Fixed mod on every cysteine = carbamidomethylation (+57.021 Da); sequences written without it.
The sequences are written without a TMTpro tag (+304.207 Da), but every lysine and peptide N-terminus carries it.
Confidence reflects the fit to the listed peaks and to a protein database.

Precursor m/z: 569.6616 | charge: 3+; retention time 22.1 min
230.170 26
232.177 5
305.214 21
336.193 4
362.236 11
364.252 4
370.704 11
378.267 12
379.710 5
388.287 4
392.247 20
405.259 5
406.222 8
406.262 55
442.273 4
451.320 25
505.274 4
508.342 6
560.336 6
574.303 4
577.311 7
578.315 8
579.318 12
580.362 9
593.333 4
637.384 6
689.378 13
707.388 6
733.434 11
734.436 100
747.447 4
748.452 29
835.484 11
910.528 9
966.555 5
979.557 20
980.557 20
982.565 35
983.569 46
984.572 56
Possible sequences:
  HTQSAIEQGK (90%)
Modified residues: only the fixed ones; Formula: C61[13C]14H125N17[15N]4O23; Precursor error: +1.3 ppm; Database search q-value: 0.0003; Measured neutral mass: 1705.963 Da; Stretches of unproven order: T2-Q3, A5-Q8
Labelled peaks:
451.320: y1
508.342: y2
442.273: b1
336.193: b3^2
379.710: b4^2
370.704: b4-18^2
406.222: b5-18^2
305.214: intact tag

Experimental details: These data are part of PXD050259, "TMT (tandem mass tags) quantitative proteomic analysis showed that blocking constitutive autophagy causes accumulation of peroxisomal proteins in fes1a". This one is from Arabidopsis thaliana. Conditions of this sample: material: seedlings; medium: MS solid medium. Proteolysis: trypsin. Mass spectrometer: Q Exactive HF. Fragmentation method: HCD.